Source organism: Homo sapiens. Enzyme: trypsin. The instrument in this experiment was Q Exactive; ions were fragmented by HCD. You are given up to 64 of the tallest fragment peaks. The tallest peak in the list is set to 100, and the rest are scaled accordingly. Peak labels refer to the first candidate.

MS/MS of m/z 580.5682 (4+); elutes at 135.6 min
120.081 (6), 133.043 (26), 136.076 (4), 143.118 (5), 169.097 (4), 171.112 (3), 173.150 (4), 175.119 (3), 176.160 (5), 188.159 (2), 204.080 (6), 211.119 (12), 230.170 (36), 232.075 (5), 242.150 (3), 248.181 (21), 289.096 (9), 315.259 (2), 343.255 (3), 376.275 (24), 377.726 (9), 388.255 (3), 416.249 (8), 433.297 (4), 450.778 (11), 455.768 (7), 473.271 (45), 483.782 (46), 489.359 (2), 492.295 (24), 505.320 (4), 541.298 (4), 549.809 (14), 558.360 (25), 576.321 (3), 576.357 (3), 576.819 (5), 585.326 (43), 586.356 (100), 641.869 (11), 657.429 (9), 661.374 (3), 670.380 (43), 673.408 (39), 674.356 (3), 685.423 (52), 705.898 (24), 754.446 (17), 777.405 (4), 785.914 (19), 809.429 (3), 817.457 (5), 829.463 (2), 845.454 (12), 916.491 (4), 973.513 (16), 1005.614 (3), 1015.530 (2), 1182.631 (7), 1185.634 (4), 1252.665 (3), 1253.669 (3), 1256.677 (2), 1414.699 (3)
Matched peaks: imm. C(cam) = 133.04, internal-GL-CO = 143.12, internal-PA = 169.10, internal-GL = 171.11, internal-C[Carbamidomethyl]A-CO = 204.08, cleaved tag = 230.17, internal-C[Carbamidomethyl]A = 232.08, internal-AGL = 242.15, internal-C[Carbamidomethyl]AG = 289.10, y1 = 376.28, a1 = 388.26, b1 = 416.25, y6++ = 450.78, b2 = 473.27, y2 = 505.32, a3 = 558.36, y3 = 576.36, b3 = 586.36, a4 = 657.43, y4 = 673.41, b4 = 685.42, a5 = 817.46, b5 = 845.45, b6 = 916.49, b7 = 973.51
Putative peptide: [TMT6plex]-WGLVC[Carbamidomethyl]AGLADM[Oxidation]ARPAEK[TMT6plex] (90%)
Chemical formula: C96[13C]8H169N25[15N]2O28S2
Theoretical neutral mass: 2318.2281 Da
Precursor mass error: +6.7 ppm
Share of listed intensity explained: 55%
Backbone bonds with an ion: 12 of 16
Measured neutral mass: 2318.244 Da